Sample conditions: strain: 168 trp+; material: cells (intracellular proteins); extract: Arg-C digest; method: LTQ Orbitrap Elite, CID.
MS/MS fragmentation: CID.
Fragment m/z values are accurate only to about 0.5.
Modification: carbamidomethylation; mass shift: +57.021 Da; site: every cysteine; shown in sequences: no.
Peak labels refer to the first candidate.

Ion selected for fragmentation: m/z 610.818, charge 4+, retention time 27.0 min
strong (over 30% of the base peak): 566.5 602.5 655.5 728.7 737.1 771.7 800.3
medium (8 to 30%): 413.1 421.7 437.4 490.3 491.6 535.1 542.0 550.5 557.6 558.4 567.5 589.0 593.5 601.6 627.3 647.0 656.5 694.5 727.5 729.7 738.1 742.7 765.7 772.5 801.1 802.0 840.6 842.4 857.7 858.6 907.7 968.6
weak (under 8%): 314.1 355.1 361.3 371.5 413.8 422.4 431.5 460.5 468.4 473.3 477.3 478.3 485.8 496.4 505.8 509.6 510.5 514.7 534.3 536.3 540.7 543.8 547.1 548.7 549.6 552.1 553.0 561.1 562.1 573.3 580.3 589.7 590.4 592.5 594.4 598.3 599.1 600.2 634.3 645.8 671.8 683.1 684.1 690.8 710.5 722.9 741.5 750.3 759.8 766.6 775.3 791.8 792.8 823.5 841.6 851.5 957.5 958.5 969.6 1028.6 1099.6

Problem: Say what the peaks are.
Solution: 361.3 y3, 490.3 y4, 627.3 y5, 741.5 y6, 842.4 y7, 421.7 y7^2+, 957.5 y8, 1028.6 y9, 1099.6 y10, 550.5 y10^2+, 655.5 y12^2+, 437.4 y12^3+, 737.1 y13^2+, 857.7 y15^2+, 728.7 y20^3+, 771.7 y21^3+, 727.5 b7, 840.6 b8, 968.6 b9, 566.5 b10^2+, 742.7 b14^2+, 800.3 b15^2+, 907.7 b17^2+, 841.6 b8 13C, 969.6 b9 13C

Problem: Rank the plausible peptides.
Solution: KENGLGQLKYPLAADTNHEVSR
Match probability: 0.99

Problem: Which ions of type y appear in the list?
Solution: y3, y4, y5, y6, y7, y8, y9, y10, y12, y13, y15, y20 and y21.

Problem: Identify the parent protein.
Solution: Putative peroxiredoxin YkuU (ykuU, O34564), residues 93 to 114.

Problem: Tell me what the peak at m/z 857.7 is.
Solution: Peak at m/z 857.7, assigned y15^2+: the last 15 residues (LKYPLAADTNHEVSR), charge 2+.

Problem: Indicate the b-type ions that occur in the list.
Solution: b7, b8, b9, b10, b14, b15 and b17.